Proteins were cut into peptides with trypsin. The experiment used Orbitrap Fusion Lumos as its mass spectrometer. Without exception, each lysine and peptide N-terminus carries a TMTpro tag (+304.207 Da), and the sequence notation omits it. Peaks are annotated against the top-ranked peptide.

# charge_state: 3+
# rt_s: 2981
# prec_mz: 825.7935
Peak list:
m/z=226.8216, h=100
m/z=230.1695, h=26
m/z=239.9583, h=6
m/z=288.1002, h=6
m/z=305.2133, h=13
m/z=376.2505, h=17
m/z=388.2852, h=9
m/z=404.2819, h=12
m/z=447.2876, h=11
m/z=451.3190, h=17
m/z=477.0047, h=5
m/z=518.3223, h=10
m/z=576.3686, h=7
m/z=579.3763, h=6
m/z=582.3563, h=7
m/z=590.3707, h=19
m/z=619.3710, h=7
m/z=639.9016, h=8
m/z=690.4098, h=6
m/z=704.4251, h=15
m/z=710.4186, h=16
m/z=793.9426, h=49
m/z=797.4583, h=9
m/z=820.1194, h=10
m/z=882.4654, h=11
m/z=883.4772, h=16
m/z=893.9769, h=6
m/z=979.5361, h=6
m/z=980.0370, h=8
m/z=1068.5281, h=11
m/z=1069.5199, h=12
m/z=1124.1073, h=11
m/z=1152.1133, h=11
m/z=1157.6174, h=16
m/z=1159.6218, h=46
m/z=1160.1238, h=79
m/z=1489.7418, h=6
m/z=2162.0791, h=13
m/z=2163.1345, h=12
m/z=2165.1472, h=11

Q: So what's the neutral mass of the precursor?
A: By the relation M = (m/z − 1.00728) × 3, M is 2474.359 Da.

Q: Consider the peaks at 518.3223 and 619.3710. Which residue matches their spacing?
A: For a gap of 101.0487, the match is threonine (T), with residue mass 101.0477.

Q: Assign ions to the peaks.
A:
ion	m/z
y1 +K	451.32
y2 +Q	579.38
y3 +M	710.42
y5 +GD	882.47
y7 +GE	1068.53
y13^2	979.54
b1 +A	376.25
b2 +A	447.29
b3 +A	518.32
b4 +T	619.37
b5 +A	690.41
b7^2 +GK	590.37
b8^2 +V	639.90
b9^2 +E	704.43
b11^2 +GE	797.46
b13^2 +GD	883.48
p-NH3^3	820.12
intact tag	305.21
y13^2 M+1	980.04

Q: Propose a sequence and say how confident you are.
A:
* AAATAGKVEGEGDMQK (0.99)